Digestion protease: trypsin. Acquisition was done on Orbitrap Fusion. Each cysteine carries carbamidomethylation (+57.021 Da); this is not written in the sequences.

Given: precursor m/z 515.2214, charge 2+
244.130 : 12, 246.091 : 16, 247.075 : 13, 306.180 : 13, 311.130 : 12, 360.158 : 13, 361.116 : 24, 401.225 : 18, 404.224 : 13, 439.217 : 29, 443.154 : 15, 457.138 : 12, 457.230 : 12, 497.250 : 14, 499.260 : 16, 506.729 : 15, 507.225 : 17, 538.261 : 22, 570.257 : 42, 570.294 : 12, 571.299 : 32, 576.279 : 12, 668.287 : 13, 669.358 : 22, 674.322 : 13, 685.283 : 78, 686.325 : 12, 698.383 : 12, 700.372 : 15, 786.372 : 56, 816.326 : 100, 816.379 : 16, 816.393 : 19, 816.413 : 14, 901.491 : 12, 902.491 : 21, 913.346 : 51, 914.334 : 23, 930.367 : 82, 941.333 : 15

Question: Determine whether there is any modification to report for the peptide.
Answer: No, there is none to report.

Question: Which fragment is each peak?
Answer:
439.22  y3
570.26  y4
685.28  y5
816.33  y6
930.37  y7
913.35  y7-NH3
443.15  b4-NH3
246.09  internal NM
247.08  internal MD
361.12  internal NMD

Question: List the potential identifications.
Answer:
#1 VNMDMYEK (99%)

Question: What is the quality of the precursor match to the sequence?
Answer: m/z (calc) = 515.2226; error = -2.4 ppm.

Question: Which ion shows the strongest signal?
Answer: m/z 816.326, ion y6, the last 6 residues (MDMYEK), charge 1+.